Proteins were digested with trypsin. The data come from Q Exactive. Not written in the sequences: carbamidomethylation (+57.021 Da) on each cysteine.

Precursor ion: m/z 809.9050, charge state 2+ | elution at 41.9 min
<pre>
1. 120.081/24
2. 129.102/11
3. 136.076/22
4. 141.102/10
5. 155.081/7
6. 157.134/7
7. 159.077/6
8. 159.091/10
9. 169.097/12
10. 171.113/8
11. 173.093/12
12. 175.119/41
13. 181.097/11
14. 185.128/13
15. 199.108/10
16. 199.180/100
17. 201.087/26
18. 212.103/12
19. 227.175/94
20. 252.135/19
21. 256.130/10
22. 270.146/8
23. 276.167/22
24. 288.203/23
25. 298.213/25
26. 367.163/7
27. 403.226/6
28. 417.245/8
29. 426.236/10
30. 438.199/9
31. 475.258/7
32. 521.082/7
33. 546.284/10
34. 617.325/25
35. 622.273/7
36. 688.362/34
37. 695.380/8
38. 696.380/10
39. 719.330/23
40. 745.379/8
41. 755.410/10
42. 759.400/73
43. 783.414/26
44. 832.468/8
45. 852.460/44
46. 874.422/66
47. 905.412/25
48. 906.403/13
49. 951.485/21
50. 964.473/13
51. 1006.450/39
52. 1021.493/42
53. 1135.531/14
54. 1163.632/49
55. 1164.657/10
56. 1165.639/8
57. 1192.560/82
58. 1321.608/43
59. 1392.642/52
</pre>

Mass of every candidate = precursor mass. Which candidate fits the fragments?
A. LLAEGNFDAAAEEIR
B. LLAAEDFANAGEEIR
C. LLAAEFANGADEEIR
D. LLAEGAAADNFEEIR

A fits best.

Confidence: confident, 99%
Ion assignments: y1 (175.119), y2 (288.203), y3 (417.245), y4 (546.284), y5 (617.325), y6 (688.362), y7 (759.400), y8 (874.422), y9 (1021.493), y10 (1135.531), y11 (1192.560), y12 (1321.608), y13 (1392.642), b2 (227.175), b3 (298.213), a2 (199.180), LA-CO internal (157.134), AE-CO internal (173.093), LA internal (185.128), AE internal (201.087), F immonium (120.081)